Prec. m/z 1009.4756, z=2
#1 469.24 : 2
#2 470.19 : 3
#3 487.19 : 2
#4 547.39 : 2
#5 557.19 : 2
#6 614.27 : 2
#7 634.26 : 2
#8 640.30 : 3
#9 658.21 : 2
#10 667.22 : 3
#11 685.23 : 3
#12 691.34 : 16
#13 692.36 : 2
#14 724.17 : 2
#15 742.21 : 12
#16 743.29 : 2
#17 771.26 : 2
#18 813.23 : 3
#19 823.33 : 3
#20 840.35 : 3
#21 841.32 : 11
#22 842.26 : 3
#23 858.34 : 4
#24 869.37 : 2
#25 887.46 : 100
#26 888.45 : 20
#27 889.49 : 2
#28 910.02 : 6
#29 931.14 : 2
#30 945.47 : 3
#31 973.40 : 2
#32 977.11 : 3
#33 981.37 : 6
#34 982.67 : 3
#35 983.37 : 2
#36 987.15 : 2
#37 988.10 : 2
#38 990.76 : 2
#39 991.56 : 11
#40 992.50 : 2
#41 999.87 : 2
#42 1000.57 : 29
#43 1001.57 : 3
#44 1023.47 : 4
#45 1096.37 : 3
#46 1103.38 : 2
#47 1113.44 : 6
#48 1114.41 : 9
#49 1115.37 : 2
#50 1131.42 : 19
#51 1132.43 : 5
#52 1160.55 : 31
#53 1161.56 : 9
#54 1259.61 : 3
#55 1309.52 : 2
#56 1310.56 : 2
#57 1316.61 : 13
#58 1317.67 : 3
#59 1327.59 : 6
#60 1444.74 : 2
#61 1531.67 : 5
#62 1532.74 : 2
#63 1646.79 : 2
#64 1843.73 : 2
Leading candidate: QAGDDSQGVC(cam)IPVGSC(cam)LVR (99%)
Mods: carbamidomethylation on C10 and carbamidomethylation on C16 | Calculated mass: 2016.9357 Da | Share of listed intensity explained: 83% | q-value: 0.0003 | Observed mass: 2016.937 Da | Stretches of unproven order: G3-D4, P12-V13, G14-R19
Explained peaks:
| m/z | ion |
|---|---|
| 887.46 | y8 |
| 1160.55 | y10 |
| 1000.57 | y9 |
| 888.45 | y8 13C |
| 1131.42 | b11 |
| 691.34 | y6 |
| 1316.61 | y12 |
| 742.21 | b8-NH3 |
| 841.32 | b9-NH3 |
| 1114.41 | b11-NH3 |
| 1161.56 | y10 13C |
| 910.02 | y17++ |
| 1113.44 | b11-H2O |
| 1327.59 | b13 |
| 1531.67 | y14 |
| 1132.43 | b11 13C |
| 858.34 | b9 |
| 1001.57 | y9 13C |
| 840.35 | b9-H2O |
| 1317.67 | y12 13C |
| 982.67 | y9-H2O |
| 945.47 | y18++ |
| 470.19 | b5-NH3 |
| 1259.61 | y11 |
| 842.26 | b9-NH3 13C |
| 685.23 | b7-NH3 |
| 692.36 | y6 13C |
| 743.29 | b8-NH3 13C |
| 1532.74 | y14 13C |
| 1646.79 | y15 |
| 469.24 | b5-H2O |
| 487.19 | b5 |
| 557.19 | b6-NH3 |
| 1444.74 | y13 |
| 1309.52 | b13-H2O |
| 1115.37 | b11-NH3 13C |

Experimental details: The sample: run type: standard; material: synthetic tryptic peptide pool. Mass spectrometer Orbitrap Fusion ETD, fragmentation CID. Fragments were measured at unit resolution, so match them within 0.5 m/z. The peptides are synthetic standards.